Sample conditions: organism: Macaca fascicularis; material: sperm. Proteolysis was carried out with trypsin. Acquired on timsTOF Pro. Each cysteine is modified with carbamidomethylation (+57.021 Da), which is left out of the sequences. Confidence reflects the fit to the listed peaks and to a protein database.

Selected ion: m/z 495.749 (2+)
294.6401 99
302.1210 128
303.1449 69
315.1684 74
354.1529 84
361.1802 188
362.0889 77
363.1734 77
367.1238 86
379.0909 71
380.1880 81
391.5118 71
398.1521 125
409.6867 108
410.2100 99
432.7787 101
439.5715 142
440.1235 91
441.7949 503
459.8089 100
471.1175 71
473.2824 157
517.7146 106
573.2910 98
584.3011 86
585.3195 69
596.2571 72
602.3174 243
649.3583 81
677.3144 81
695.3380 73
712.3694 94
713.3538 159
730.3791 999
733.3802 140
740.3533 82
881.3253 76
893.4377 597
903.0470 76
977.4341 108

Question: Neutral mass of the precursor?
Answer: That works out to 989.483 Da: (m/z − 1.00728) × 2.

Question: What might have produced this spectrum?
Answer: PYQEAVQR, 99%

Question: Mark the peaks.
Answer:
a3: 361.1802
y4: 473.2824
y5: 602.3174
y6-H2O: 712.3694
y6-NH3: 713.3538
y6: 730.3791
y7: 893.4377

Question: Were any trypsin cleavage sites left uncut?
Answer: Zero missed sites.

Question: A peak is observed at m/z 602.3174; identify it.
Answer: The identity of the m/z 602.3174 peak is y5: the last 5 residues (EAVQR), charge 1+.

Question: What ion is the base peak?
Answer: The peak at m/z 730.3791 is the ion y6, which here means the last 6 residues (QEAVQR), charge 1+.